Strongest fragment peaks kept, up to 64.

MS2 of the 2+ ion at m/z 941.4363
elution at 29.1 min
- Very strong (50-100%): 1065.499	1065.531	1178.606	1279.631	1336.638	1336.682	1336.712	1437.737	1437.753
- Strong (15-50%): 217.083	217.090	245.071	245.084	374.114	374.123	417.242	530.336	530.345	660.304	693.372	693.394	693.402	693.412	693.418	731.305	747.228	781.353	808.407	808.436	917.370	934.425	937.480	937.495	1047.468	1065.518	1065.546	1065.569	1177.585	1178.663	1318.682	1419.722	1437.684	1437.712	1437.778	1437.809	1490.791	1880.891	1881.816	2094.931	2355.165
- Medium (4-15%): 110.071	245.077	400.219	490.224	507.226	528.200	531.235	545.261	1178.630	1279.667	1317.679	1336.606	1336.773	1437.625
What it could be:
#1 DEEATGTIQEDYLREL, 99%
Formula: C79H124N20O33
Monoisotopic mass: 1880.8640 Da
Precursor mass error: -3.1 ppm
Matched intensity: 30%
Measured neutral mass: 1880.858 Da
Marked peaks: 417.242 -> y3 | 530.336 -> y4 | 693.394 -> y5 | 808.407 -> y6 | 937.480 -> y7 | 1065.518 -> y8 | 1178.606 -> y9 | 1279.667 -> y10 | 1336.682 -> y11 | 1437.712 -> y12 | 245.077 -> b2 | 374.123 -> b3 | 400.219 -> y3-NH3 | 1318.682 -> y11-H2O | 1419.722 -> y12-H2O | 528.200 -> b5-H2O | 217.083 -> a2

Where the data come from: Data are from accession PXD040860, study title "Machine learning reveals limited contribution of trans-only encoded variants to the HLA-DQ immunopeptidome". Organism of origin: Homo sapiens. Note that the peptides were measured with no protease digestion. Instrument used: TripleTOF 5600.